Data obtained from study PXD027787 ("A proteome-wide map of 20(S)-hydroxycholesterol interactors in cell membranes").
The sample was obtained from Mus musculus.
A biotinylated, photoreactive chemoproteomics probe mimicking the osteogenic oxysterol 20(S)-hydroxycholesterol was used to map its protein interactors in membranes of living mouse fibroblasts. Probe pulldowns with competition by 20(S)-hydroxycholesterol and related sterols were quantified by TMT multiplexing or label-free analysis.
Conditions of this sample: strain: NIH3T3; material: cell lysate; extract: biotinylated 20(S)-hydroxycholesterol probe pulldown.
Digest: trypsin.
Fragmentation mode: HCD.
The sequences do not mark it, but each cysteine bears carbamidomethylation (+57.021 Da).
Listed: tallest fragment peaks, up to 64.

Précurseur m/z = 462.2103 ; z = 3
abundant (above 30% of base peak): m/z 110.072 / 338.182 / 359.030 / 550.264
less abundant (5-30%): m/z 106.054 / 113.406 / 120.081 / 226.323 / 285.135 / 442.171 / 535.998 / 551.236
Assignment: HFHEHFPDYR
Est. probability: 0.90
Alternative assignments: none found
Modifications: none
Chemical formula: C65H81N19O16
Monoisotopic mass: 1383.6109 Da
Mass error: -1.3 ppm
Explained intensity: 64%
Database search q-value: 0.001
Explained peaks:
| m/z | ion |
|---|---|
| 110.072 | imm(H) |
| 120.081 | imm(F) |
| 285.135 | b2 |
| 338.182 | y2 |
| 550.264 | y4 |
| 551.236 | b4 |